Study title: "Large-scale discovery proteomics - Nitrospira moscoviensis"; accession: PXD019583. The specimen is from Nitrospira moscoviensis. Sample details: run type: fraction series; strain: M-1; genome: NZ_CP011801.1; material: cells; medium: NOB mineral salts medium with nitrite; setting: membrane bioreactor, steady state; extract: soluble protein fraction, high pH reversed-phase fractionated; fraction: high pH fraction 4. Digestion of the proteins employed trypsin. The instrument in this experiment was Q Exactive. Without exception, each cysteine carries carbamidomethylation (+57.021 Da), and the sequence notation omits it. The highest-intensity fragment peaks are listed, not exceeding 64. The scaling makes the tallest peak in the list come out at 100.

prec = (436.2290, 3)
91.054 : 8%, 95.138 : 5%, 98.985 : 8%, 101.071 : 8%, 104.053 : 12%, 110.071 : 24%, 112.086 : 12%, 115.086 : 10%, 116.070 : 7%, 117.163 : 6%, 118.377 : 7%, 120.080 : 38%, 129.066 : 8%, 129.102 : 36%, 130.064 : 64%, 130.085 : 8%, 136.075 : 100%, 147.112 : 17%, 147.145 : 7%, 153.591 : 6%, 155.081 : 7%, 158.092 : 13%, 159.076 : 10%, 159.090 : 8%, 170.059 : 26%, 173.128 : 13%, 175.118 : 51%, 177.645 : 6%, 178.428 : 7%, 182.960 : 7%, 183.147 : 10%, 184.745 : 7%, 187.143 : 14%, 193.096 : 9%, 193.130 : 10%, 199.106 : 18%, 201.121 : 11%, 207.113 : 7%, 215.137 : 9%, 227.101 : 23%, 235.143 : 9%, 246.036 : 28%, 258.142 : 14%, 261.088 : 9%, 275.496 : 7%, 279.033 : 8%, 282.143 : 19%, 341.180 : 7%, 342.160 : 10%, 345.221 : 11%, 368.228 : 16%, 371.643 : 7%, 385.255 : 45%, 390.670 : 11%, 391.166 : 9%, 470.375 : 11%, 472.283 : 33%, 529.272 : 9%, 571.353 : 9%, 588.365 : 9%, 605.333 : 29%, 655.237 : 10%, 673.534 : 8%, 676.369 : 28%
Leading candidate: METGVIAGYPLR (good, 90%)
Mods: none | Molecular formula: C58H95N15O17S | Mass error: -7.6 ppm | Share of listed intensity explained: 33% | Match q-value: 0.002 | Source protein: Elongation factor G (fusA, A0A0K2G9I2) | Location: 549-560 | Stretches of unproven order: M1-E2, T3-I6, G8-Y9, P10-L11
Peak annotations:
- 175.12: y1
- 385.26: y3
- 193.13: y3^2
- 605.33: y5
- 676.37: y6
- 261.09: b2
- 158.09: y1-17
- 368.23: y3-17
- 258.14: internal TGV
- 104.05: imm M
- 112.09: imm R-17
- 136.08: imm Y